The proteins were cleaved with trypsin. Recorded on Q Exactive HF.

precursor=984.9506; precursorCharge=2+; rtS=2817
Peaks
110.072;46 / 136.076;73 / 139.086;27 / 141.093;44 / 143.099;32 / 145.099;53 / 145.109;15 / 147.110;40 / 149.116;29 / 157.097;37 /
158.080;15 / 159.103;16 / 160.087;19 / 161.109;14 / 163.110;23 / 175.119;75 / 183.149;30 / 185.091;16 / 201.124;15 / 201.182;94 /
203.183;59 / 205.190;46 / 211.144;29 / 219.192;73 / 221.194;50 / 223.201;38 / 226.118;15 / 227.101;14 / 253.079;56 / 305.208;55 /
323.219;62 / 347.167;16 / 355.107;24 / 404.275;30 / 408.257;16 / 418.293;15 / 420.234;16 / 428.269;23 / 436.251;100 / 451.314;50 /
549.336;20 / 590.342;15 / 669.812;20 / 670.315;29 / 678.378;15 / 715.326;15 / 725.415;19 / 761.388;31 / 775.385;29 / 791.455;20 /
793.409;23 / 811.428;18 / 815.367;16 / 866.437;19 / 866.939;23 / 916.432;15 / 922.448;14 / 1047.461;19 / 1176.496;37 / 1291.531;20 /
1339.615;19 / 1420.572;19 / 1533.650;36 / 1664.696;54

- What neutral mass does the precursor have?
  Take the m/z, subtract 1.00728, multiply what remains by 2, and you get 1967.887 Da.

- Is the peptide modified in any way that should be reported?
  Yes; an iTRAQ 8-plex tag on the N-terminus.

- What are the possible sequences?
  [+304.2054]-MLEDEMTFNYSER
Confidence: almost certain

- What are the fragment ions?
  immonium Y (136.08), y(1) (175.12), a(1) (408.26), b(1) (436.25), b(2) (549.34), b(3) (678.38), b(4)-H2O (775.39), b(4) (793.41), y(6) (815.37), y(7) (916.43), b(5) (922.45), y(8) (1047.46), y(9) (1176.50), y(10) (1291.53), y(11) (1420.57), y(12) (1533.65)

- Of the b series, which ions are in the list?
  b1, b2, b3, b4 and b5.

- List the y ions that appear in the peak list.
  y1, y6, y7, y8, y9, y10, y11 and y12.

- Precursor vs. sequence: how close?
  The calculated m/z equals 984.9529; accordingly, the error equals -2.3 ppm.

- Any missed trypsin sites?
  It has none.